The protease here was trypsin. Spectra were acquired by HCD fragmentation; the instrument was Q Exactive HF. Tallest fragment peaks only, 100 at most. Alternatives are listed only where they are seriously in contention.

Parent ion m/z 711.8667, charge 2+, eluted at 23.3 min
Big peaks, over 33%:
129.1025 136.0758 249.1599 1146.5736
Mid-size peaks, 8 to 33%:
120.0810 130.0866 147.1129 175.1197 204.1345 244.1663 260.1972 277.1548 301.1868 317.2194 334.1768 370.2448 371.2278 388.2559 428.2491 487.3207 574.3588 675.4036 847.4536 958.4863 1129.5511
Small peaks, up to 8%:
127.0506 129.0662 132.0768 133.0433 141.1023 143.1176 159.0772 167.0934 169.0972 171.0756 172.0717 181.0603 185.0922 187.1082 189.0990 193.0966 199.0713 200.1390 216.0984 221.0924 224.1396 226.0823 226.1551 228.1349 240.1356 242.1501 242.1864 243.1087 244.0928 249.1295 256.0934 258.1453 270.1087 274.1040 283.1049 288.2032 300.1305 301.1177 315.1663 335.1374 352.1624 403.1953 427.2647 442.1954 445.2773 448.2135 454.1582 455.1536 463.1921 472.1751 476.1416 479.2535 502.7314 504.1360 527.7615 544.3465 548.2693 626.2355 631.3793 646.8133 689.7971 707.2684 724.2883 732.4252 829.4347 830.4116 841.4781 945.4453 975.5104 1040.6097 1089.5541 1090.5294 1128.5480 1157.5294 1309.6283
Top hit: IYGNQD(+57.02)TSVQLK - 70%
Measured neutral mass: 1421.719 Da
Peaks accounted for:
- 136.0758: immonium Y
- 249.1599: a2
- 1146.5736: y10
- 129.1025: y1-18
- 147.1129: y1
- 847.4536: y7
- 277.1548: b2
- 260.1972: y2
- 388.2559: y3
- 675.4036: y6
- 130.0866: y1-17
- 574.3588: y5
- 371.2278: y3-17
- 958.4863: y8-17
- 487.3207: y4
- 1129.5511: y10-17
- 370.2448: y3-18
- 428.2491: internal SVQL
- 334.1768: b3
- 975.5104: y8
- 335.1374: internal YGN
- 1089.5541: y9
- 172.0717: internal GN
- 243.1087: internal NQ
- 221.0924: internal YG
- 479.2535: y8-18^2
- 1309.6283: y11
- 463.1921: internal YGNQ
- 242.1864: y2-18
- 228.1349: internal VQ
- 315.1663: internal SVQ
- 646.8133: y11-17^2
- 242.1501: internal QL
- 300.1305: internal GNQ
- 829.4347: y7-18
- 187.1082: internal SV
- 193.0966: internal YG-28
- 169.0972: internal SV-18
- 200.1390: internal VQ-28
- 274.1040: internal D(+57.02)T
- 256.0934: internal D(+57.02)T-18